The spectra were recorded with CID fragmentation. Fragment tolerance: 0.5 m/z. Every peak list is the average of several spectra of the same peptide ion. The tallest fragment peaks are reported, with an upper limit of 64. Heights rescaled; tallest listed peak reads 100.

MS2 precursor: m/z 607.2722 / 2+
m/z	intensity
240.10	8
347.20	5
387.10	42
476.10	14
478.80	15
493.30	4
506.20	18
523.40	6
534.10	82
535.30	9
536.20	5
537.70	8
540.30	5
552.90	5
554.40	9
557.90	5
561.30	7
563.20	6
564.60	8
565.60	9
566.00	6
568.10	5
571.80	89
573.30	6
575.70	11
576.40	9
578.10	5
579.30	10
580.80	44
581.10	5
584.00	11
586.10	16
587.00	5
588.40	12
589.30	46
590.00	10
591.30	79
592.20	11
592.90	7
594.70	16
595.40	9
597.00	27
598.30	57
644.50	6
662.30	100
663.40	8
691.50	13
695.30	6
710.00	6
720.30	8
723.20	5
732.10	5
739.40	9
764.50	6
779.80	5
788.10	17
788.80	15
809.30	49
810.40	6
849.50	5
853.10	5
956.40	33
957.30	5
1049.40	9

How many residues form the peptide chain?
It has 10 residues.

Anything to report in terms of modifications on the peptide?
No.

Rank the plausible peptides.
EQFFADEEAK
Probability correct: 99%

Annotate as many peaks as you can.
* 240.10 = b2-H2O
* 347.20 = y3
* 387.10 = b3-H2O
* 476.10 = y4
* 478.80 = y8^2+
* 573.30 = y5-H2O
* 591.30 = y5
* 592.20 = y5 iso1
* 598.30 = parent-H2O^2+
* 662.30 = y6
* 663.40 = y6 iso1
* 720.30 = b6-H2O
* 809.30 = y7
* 810.40 = y7 iso1
* 956.40 = y8
* 957.30 = y8 iso1
* 1049.40 = b9-H2O

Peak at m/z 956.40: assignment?
At m/z 956.40: y8, corresponding to the last 8 residues (FFADEEAK), charge 1+.

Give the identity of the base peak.
The identity of the m/z 662.30 peak is y6: the last 6 residues (ADEEAK), charge 1+.

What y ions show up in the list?
y3, y4, y5, y6, y7 and y8.